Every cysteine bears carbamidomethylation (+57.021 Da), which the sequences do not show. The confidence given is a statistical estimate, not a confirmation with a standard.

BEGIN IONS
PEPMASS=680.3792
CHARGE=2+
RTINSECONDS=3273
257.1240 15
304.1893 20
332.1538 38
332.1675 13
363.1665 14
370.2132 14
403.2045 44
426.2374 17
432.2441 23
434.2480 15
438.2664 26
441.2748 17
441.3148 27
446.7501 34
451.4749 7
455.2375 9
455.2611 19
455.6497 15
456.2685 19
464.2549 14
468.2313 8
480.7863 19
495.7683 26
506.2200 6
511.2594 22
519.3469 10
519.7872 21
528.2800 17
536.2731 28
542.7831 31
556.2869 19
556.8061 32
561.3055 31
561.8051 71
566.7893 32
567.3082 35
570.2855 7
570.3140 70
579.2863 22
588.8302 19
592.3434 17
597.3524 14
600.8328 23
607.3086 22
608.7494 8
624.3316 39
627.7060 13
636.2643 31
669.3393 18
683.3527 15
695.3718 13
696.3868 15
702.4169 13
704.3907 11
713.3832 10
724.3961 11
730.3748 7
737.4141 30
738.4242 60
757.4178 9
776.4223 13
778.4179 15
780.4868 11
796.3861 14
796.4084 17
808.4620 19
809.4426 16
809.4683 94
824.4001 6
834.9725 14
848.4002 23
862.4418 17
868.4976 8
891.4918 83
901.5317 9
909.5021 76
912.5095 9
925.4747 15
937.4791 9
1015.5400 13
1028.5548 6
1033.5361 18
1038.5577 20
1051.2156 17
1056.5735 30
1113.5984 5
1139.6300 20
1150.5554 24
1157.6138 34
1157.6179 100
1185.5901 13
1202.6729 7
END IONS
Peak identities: 304.1893: y3, 567.3082: b5, 607.3086: b6-NH3, 624.3316: b6, 737.4141: b7, 808.4620: b8, 891.4918: b9-H2O, 909.5021: b9, 1033.5361: y10-NH3, 1038.5577: b10-H2O, 1056.5735: b10, 1139.6300: b11-H2O, 1157.6179: b11
Interpretation: IPVEQGLATFTAL, probability 99%
Mods: none
Formula: C63H102N14O19
Cleavages seen: 7 of 12
Protein: Acylamino-acid-releasing enzyme (CCNA_02065, A0A0H3C9P9)
Protein positions: 641-653
Neutral mass: 1358.744 Da

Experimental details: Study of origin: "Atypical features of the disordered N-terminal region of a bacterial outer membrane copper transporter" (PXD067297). The sample was taken from Caulobacter vibrioides NA1000. Sample conditions: strain: NA1000; medium: PYE. Digest: trypsin. For these measurements the instrument was timsTOF Pro.